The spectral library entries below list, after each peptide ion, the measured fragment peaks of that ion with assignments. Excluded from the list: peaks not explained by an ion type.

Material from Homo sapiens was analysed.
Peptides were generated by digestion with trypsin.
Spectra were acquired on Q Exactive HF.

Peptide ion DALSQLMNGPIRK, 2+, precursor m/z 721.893
129.103 46 y1-H2O
187.071 65 b2
216.098 23 int. SQ
268.163 16 int. GPI
300.155 29 b3
684.411 49 y6
815.450 100 y7
928.531 74 y8
1056.586 30 y9
1143.614 81 y10
P(correct): 0.99